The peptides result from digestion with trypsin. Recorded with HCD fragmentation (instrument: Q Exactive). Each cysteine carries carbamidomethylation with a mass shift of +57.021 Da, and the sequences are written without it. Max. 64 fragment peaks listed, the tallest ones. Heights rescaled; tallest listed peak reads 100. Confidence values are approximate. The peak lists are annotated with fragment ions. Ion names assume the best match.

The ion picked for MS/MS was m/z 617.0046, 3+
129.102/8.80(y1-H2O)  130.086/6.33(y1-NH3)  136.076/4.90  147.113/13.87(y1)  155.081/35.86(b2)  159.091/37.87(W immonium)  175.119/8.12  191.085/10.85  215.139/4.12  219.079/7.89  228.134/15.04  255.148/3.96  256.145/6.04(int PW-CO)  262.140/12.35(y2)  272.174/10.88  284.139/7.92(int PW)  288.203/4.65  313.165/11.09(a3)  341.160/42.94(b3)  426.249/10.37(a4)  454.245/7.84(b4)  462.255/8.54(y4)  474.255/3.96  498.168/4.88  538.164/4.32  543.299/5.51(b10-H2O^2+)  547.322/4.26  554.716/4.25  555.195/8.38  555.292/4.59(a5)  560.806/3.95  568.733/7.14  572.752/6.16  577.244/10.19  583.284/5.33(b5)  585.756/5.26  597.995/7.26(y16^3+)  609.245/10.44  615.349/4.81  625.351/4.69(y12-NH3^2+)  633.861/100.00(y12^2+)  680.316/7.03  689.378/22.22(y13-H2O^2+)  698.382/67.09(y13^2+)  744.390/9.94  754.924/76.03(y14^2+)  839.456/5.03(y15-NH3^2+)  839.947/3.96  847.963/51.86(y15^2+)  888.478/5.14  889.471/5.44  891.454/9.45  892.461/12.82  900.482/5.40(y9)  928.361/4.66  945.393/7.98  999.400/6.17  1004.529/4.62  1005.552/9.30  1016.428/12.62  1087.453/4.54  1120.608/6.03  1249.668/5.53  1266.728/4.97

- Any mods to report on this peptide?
  No, none.

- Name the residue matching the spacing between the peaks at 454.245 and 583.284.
  The difference is 129.039, which corresponds to glutamate (E), residue mass 129.043.

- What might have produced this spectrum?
  GPWLEPLRGPNGLSLDK
Probability correct: 99%